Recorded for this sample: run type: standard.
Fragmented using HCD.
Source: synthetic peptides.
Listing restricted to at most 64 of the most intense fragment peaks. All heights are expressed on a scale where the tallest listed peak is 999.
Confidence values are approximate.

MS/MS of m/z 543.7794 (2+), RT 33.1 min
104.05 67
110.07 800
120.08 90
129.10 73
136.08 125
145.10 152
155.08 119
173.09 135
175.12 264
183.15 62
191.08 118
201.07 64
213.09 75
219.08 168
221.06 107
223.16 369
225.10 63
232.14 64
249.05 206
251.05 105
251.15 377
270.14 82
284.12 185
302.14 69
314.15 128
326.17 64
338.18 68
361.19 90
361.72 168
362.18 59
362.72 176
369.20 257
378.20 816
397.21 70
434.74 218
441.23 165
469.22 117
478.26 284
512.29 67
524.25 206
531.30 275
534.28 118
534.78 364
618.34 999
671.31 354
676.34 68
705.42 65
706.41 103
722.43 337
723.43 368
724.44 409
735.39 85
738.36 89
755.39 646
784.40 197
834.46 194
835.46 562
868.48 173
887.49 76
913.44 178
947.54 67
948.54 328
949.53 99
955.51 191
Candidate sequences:
1. MSLHSGLWR | 0.99
Chemical formula: C48H75N15O12S
Precursor error: +0.2 ppm
Measured neutral mass: 1085.544 Da
Order not shown by the fragments: G6-W8
Fragment assignments: 104.05 = immonium M, 110.07 = immonium H, 175.12 = y1, 191.08 = a2, 201.07 = b2-H2O, 219.08 = b2, 223.16 = internal-LH-CO, 225.10 = internal-HS, 251.15 = internal-LH, 314.15 = b3-H2O, 338.18 = internal-SLH, 369.20 = y6-H2O²⁺, 378.20 = y6²⁺, 434.74 = y7²⁺, 478.26 = y8²⁺, 531.30 = y4, 534.78 = parent-H2O²⁺, 618.34 = y5, 738.36 = y6-NH3, 755.39 = y6, 868.48 = y7, 955.51 = y8